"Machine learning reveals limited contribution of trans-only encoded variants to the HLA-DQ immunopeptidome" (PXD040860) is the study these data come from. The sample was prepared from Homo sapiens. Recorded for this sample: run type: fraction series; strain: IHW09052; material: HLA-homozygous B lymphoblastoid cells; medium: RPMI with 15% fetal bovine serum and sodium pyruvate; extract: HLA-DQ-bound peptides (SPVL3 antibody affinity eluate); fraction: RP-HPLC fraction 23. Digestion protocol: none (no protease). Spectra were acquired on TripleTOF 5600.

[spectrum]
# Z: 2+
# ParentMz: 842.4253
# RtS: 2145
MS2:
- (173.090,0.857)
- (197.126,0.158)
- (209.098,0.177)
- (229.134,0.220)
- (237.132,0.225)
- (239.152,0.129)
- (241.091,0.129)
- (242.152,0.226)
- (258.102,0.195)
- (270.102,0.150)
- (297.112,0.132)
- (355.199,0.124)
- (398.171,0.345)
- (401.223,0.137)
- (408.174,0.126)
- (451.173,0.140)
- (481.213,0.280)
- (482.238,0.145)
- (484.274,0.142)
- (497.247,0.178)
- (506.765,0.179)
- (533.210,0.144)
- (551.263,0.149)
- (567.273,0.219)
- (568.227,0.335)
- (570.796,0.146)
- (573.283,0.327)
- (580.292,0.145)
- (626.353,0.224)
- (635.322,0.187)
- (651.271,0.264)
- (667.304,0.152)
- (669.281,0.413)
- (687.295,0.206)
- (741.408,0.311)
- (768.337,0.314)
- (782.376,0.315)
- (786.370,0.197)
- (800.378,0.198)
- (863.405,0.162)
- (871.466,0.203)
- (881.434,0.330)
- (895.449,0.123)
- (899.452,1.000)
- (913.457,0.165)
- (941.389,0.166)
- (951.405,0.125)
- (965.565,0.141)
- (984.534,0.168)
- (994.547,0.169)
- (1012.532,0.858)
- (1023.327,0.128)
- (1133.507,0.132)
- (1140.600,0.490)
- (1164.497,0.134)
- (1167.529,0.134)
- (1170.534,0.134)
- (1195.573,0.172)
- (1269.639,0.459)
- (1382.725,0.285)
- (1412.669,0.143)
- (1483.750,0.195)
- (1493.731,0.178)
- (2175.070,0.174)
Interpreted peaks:
173.090  y2
197.126  b2
398.171  int(PGDQ)
497.247  b5
667.304  b7-H2O
786.370  b8
881.434  b9-H2O
899.452  b9
1012.532  b10
1140.600  b11
1269.639  b12
1382.725  b13
1412.669  y13-H2O
1493.731  b14-H2O
Call: VPGDQTSTIIQELEPG (high, 98%)
Modifications: none
Molecular formula: C72H118N18O28
Cleavages seen: 9 of 15
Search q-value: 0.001
Protein: Tenascin (TNC, P24821)
Location: 670-685
Taxon: Homo sapiens
Neutral mass: 1682.836 Da
Residues the ladder does not order: V1-P2, G3-Q5, T6-T8, P15-G16